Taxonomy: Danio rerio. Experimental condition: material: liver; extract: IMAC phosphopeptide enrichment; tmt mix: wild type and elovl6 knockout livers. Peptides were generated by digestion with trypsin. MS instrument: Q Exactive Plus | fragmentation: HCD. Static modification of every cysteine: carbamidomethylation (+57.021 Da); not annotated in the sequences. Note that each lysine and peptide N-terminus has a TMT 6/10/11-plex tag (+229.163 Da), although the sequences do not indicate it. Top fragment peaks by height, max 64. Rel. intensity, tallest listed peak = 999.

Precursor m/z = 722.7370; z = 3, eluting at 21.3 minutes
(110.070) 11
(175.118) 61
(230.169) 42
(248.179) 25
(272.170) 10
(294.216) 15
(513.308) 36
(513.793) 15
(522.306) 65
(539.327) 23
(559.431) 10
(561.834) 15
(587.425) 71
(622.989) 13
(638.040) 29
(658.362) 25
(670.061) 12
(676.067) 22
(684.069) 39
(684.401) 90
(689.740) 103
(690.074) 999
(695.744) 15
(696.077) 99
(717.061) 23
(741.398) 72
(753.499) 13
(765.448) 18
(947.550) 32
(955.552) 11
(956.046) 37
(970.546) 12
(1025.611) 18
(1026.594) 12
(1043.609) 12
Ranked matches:
1) KPS(+79.97)GGSAPPPGRPPAVR (highly likely, 85%)
PTMs: phosphorylation on S3 | Elemental formula: C87[13C]8H159N26[15N]2O27P | Error: +0.7 ppm | From protein: dynamin GTPase (dnm2b, Q6P122) | Position in protein: 762-778 | Neutral mass: 2165.189 Da | Order not shown by the fragments: P2-S3, G4-A7, P8-R12, P13-V16
Annotated peaks:
  175.118 y1
  539.327 y5
  1043.609 y10
  522.306 y10++
  658.362 y14++
  587.425 b1
  294.216 b1++
  513.793 y10-NH3++
  741.398 y16-H3PO4++
  753.499 b3-H3PO4
  1025.611 b7-H3PO4
  513.308 b7-H3PO4++
  561.834 b8-H3PO4++
  765.448 b12-H3PO4++
  947.550 b16-H3PO4++
  559.431 a1
  690.074 precursor-H3PO4+++
  717.061 precursor-NH3+++
  230.169 intact tag